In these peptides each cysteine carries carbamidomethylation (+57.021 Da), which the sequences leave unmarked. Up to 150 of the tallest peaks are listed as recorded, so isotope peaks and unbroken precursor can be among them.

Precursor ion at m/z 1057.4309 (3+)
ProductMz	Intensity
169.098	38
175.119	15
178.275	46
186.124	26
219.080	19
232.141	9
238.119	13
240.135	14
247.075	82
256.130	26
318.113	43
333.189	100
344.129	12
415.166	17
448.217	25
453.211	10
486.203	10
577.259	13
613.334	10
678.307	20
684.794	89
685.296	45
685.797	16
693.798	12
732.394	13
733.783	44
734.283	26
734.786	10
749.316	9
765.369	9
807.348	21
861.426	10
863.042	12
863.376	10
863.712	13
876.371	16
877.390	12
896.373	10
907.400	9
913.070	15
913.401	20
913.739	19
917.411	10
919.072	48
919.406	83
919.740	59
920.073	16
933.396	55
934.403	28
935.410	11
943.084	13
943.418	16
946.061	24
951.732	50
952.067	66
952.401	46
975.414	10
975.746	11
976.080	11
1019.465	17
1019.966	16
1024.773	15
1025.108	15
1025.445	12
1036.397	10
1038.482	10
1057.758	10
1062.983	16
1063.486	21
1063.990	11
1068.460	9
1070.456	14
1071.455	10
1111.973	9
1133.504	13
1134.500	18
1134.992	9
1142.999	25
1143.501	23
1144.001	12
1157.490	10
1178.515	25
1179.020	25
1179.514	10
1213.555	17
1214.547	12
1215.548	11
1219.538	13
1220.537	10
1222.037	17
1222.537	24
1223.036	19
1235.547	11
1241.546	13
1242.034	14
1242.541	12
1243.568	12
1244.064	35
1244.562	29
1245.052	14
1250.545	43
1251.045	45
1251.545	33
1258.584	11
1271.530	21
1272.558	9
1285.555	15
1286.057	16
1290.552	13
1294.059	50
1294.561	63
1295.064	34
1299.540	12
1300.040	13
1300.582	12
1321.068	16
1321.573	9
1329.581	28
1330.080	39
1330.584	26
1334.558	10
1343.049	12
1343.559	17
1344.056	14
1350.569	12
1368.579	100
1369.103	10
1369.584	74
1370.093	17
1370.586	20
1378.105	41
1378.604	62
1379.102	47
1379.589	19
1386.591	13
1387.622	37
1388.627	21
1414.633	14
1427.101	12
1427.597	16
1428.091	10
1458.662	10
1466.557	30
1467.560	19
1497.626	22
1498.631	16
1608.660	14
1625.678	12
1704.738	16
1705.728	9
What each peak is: 175.12 -> y1 +R, 232.14 -> y2 +G, 333.19 -> y3 +T, 448.22 -> y4 +D, 577.26 -> y5 +E, 678.31 -> y6 +T, 807.35 -> y7 +E, 1466.56 -> y14, 733.78 -> y14++, 1068.46 -> y20++, 1111.97 -> y21++ +S, 1299.54 -> y25++, 1343.05 -> y26++ +S, 1427.10 -> y28++ +PA, 951.73 -> y28+++, 975.41 -> y29+++ +A, 247.08 -> b2 +MD, 318.11 -> b3 +A, 415.17 -> b4 +P, 486.20 -> b5 +A, 1704.74 -> b17, 1070.46 -> b22++, 876.37 -> y8-H3PO4, 933.40 -> y9-H3PO4, 1157.49 -> y11-H3PO4, 1271.53 -> y13-H3PO4, 1368.58 -> y14-H3PO4, 684.79 -> y14-H3PO4++, 1497.63 -> y15-H3PO4, 749.32 -> y15-H3PO4++, 1625.68 -> y16-H3PO4, 877.39 -> y17-H3PO4++, 1019.47 -> y20-H3PO4++, 1062.98 -> y21-H3PO4++, 1143.00 -> y22-H3PO4++, 1178.52 -> y23-H3PO4++, 1222.04 -> y24-H3PO4++, 1250.55 -> y25-H3PO4++, 1294.06 -> y26-H3PO4++, 1329.58 -> y27-H3PO4++, 1378.11 -> y28-H3PO4++, 219.08 -> a2, 1024.77 -> parent-H3PO4+++, 169.10 -> internal AP, 238.12 -> internal PAS-H2O, 240.14 -> internal APA, 256.13 -> internal PAS, 685.30 -> y14-H3PO4++ isotope, 685.80 -> y14-H3PO4++ 2nd isotope, 734.28 -> y14++ isotope, 734.79 -> y14++ 2nd isotope, 934.40 -> y9-H3PO4 isotope, 935.41 -> y9-H3PO4 2nd isotope, 952.07 -> y28+++ isotope, 952.40 -> y28+++ 2nd isotope, 975.75 -> y29+++ isotope, 976.08 -> y29+++ 2nd isotope, 1019.97 -> y20-H3PO4++ isotope, 1025.11 -> parent-H3PO4+++ isotope, 1025.45 -> parent-H3PO4+++ 2nd isotope, 1063.49 -> y21-H3PO4++ isotope, 1063.99 -> y21-H3PO4++ 2nd isotope, 1143.50 -> y22-H3PO4++ isotope, 1144.00 -> y22-H3PO4++ 2nd isotope, 1179.02 -> y23-H3PO4++ isotope, 1179.51 -> y23-H3PO4++ 2nd isotope, 1222.54 -> y24-H3PO4++ isotope, 1223.04 -> y24-H3PO4++ 2nd isotope, 1251.05 -> y25-H3PO4++ isotope, 1251.55 -> y25-H3PO4++ 2nd isotope, 1294.56 -> y26-H3PO4++ isotope, 1295.06 -> y26-H3PO4++ 2nd isotope, 1300.04 -> y25++ isotope, 1330.08 -> y27-H3PO4++ isotope, 1330.58 -> y27-H3PO4++ 2nd isotope, 1343.56 -> y26++ isotope, 1344.06 -> y26++ 2nd isotope, 1369.58 -> y14-H3PO4 isotope, 1370.59 -> y14-H3PO4 2nd isotope, 1378.60 -> y28-H3PO4++ isotope, 1379.10 -> y28-H3PO4++ 2nd isotope, 1379.59 -> y28-H3PO4++ 3rd isotope, 1427.60 -> y28++ isotope, 1428.09 -> y28++ 2nd isotope, 1467.56 -> y14 isotope, 1498.63 -> y15-H3PO4 isotope, 1705.73 -> b17 isotope
Best match: MDAPASGSACSGLNKQEPGGSHGS(ph)ETEDTGR (prob. 0.90); else MDAPASGSACSGLNKQEPGGS(ph)HGSETEDTGR (prob. 0.05)
Modified residues: phosphorylation on S24 | Theoretical neutral mass: 3169.2714 Da | Precursor mass error: -0.2 ppm | Neutral mass: 3169.271 Da | Residues whose order the peaks leave open: M1-D2, G7-C10, G12-E17, P18-H22, G23-S24

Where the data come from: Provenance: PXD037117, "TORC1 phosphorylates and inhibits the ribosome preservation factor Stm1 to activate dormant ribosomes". Organisms in this study: Saccharomyces cerevisiae and Homo sapiens. Cells lysed in guanidine HCl, reduced, alkylated with chloroacetamide, trypsin digested, C18 desalted, Fe(III)-IMAC phosphopeptide enrichment; EASY-nLC 1200 C18 nanoLC, Orbitrap Fusion Lumos DDA with HCD and Orbitrap MS2. Recorded for this sample: extract: phosphopeptides (Fe(III)-IMAC enrichment). The instrument in this experiment was Orbitrap Fusion Lumos.